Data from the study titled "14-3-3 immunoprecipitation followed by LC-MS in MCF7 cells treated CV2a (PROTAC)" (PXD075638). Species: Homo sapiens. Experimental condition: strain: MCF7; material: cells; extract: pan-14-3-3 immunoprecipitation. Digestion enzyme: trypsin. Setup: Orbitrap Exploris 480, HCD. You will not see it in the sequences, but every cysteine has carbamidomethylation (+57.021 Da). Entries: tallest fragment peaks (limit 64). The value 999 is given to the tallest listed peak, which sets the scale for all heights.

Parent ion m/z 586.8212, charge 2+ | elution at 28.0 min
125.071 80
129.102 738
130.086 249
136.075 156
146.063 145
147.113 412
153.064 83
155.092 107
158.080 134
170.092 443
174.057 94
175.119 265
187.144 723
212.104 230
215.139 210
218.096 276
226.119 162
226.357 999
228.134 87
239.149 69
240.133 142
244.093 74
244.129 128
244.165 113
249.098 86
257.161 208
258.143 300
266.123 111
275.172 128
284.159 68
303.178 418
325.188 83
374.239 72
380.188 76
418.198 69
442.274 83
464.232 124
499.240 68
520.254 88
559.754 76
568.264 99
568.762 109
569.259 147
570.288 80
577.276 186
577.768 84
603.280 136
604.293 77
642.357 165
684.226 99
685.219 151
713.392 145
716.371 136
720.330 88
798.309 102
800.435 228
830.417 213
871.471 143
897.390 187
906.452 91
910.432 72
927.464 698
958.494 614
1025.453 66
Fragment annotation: y1+ at 175.119, y4+ at 442.274, y6+ at 642.357, y7+ at 713.392, y8+ at 800.435, y9+ at 871.471, y10+ at 958.494, b2+ at 215.139, b9+ at 830.417, b3-H2O+ at 284.159, a2+ at 187.144
Best candidate: TLSASAAEVAPR (0.90)
Formula: C49H85N15O18
Matched intensity: 23%
Bonds covered: 8 of 11
Protein: Tyrosine-protein phosphatase non-receptor type 21 (PTPN21, Q16825)
Species: Homo sapiens
Observed mass: 1171.628 Da
Residues the ladder does not order: T1-L2, A7-E8, A10-P11